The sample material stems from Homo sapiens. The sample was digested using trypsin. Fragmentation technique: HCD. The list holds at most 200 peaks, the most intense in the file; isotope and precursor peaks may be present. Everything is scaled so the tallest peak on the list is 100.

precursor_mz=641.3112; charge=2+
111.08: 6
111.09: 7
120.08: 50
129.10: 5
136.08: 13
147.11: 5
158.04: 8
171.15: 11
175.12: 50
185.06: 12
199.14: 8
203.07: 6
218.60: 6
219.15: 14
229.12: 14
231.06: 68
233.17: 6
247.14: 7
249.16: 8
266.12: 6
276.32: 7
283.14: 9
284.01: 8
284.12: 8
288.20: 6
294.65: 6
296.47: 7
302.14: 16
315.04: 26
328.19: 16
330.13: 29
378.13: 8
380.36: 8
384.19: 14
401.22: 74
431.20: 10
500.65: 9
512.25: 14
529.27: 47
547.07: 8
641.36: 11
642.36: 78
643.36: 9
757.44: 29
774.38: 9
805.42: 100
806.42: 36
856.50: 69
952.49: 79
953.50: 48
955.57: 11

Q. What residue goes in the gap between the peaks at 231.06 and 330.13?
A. Here the gap is 99.07, a match for valine (V) with its residue mass of 99.07.

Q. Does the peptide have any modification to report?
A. Yes, this peptide has deamidation on N1.

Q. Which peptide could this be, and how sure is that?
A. N[Deamidated]DVFYLQPER (99%)

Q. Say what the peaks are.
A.
immonium F	120.08
immonium Y	136.08
y1+	175.12
a2+	203.07
int. VF-CO	219.15
b2+	231.06
int. VF	247.14
a3+	302.14
b3+	330.13
y3-NH3+	384.19
y3+	401.22
y4-NH3+	512.25
y4+	529.27
y6+	805.42
y6+ iso1	806.42
y7+	952.49

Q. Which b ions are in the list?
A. b2 and b3.

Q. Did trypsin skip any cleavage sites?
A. Missed cleavages: none.

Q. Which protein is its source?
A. Zinc finger MYM-type protein 3 (ZMYM3, Q14202), residues 1315 to 1324; number of other genes with the same peptide: 1.